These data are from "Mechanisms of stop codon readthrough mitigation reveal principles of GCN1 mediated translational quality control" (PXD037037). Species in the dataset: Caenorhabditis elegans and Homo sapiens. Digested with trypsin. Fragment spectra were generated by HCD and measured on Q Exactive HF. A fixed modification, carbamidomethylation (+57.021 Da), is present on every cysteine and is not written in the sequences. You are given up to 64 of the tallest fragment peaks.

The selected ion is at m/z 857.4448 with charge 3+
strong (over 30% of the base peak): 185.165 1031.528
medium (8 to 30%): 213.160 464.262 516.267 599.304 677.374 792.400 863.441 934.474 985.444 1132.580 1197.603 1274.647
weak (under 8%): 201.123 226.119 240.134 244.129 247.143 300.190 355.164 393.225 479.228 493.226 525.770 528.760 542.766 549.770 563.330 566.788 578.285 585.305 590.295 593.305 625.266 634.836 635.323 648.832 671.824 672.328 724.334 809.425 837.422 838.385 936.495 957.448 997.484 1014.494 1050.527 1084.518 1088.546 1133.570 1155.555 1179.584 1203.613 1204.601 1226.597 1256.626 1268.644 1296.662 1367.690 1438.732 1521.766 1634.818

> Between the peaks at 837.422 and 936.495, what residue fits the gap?
Measured gap 99.073 versus residue mass 99.068: a match to valine (V).

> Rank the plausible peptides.
VISGSQQHVNFVAATPAADNVAAFR
Chance of being right: 99%

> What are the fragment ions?
393.225 = y3 | 464.262 = y4 | 563.330 = y5 | 677.374 = y6 | 792.400 = y7 | 863.441 = y8 | 934.474 = y9 | 1031.528 = y10 | 516.267 = y10^2+ | 1132.580 = y11 | 566.788 = y11^2+ | 1203.613 = y12 | 1274.647 = y13 | 1634.818 = y16 | 1179.584 = y23^2+ | 213.160 = b2 | 300.190 = b3 | 837.422 = b8 | 936.495 = b9 | 1050.527 = b10 | 525.770 = b10^2+ | 1197.603 = b11 | 599.304 = b11^2+ | 1296.662 = b12 | 648.832 = b12^2+ | 1438.732 = b14 | 1014.494 = y10-NH3 | 593.305 = y12-H2O^2+ | 1256.626 = y13-H2O | 590.295 = b11-H2O^2+ | 1521.766 = b15-H2O | 185.165 = a2 | 809.425 = a8 | 201.123 = internal IS | 226.119 = internal AAT-H2O | 240.134 = internal PAA | 244.129 = internal AAT | 247.143 = internal FV